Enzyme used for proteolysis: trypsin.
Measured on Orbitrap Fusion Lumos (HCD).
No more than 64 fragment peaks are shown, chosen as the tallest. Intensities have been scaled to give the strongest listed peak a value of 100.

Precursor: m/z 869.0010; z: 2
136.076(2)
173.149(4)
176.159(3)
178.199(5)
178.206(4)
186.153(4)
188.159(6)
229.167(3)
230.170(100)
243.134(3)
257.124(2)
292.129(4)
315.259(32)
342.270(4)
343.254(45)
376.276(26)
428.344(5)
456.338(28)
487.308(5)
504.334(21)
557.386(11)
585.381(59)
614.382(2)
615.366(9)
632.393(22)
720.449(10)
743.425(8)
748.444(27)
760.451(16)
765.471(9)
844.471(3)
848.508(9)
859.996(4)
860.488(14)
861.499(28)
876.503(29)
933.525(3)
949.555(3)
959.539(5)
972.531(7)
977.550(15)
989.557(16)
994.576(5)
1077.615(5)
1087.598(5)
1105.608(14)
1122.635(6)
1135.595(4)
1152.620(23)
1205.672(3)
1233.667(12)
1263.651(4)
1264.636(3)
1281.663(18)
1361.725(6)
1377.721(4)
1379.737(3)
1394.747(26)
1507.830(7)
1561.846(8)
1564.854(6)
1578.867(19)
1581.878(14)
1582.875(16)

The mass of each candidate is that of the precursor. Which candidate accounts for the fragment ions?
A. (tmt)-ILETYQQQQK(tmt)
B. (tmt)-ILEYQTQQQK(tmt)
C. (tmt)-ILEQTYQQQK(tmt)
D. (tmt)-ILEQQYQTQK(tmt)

Choice B ((tmt)-ILEYQTQQQK(tmt)). In terms of matched b and y ions, the counts are 14 for A, 18 for B, 14 for C and 10 for D.

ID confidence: very strong, 99%
Peak annotations: Y immonium 136.076, intact tag 230.170, internal LE 243.134, internal QQ 257.124, internal YQ 292.129, a1+ 315.259, b1+ 343.254, y1+ 376.276, a2+ 428.344, b2+ 456.338, y2-NH3+ 487.308, y2+ 504.334, a3+ 557.386, b3+ 585.381, y3-H2O+ 614.382, y3-NH3+ 615.366, y3+ 632.393, a4+ 720.449, y4-NH3+ 743.425, b4+ 748.444, y4+ 760.451, y5-NH3+ 844.471, a5+ 848.508, precursor-H2O++ 859.996, precursor-NH3++ 860.488, y5+ 861.499, b5+ 876.503, a6+ 949.555, b6-H2O+ 959.539, y6-NH3+ 972.531, b6+ 977.550, y6+ 989.557, a7+ 1077.615, b7-H2O+ 1087.598, b7+ 1105.608, y7-NH3+ 1135.595, y7+ 1152.620, a8+ 1205.672, b8+ 1233.667, y8-H2O+ 1263.651, y8-NH3+ 1264.636, y8+ 1281.663, b9+ 1361.725, y9-NH3+ 1377.721, y9+ 1394.747